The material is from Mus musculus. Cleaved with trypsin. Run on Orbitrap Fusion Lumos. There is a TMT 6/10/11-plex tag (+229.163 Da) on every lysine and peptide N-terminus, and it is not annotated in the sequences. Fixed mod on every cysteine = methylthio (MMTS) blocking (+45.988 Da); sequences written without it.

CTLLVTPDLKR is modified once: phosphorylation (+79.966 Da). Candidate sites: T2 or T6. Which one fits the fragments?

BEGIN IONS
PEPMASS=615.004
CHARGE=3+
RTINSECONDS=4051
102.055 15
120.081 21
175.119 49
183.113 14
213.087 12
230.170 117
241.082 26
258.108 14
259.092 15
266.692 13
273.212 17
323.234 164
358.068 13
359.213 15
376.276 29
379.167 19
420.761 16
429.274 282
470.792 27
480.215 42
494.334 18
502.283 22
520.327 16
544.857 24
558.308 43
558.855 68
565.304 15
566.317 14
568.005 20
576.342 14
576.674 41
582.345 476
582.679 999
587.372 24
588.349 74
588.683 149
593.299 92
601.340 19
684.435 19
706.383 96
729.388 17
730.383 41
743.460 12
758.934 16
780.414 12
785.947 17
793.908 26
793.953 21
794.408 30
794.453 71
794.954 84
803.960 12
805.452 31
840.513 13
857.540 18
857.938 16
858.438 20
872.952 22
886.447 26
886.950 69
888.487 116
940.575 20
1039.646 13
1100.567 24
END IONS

The site is T6, and the peptide is written CTLLVT(ph)PDLKR. The observation of b2+ at 480.215, b3+ at 593.299 and b4+ at 706.383 is consistent with T6 and inconsistent with T2.

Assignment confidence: confident, 99%
Marked peaks:
y1+	175.119
PD internal	213.087
tag ion	230.170
y2++	266.692
y3++	323.234
b1+	379.167
y5-NH3++	420.761
y5++	429.274
y6-H3PO4++	470.792
b2+	480.215
y7-H3PO4++	520.327
a3+	565.304
precursor-H3PO4+++	582.345
b3+	593.299
b4+	706.383
y4-NH3+	743.460
b5+	805.452
y5-NH3+	840.513
y5+	857.540
b6-H3PO4+	888.487
y6-H3PO4+	940.575
y7-H3PO4+	1039.646
b8-H3PO4+	1100.567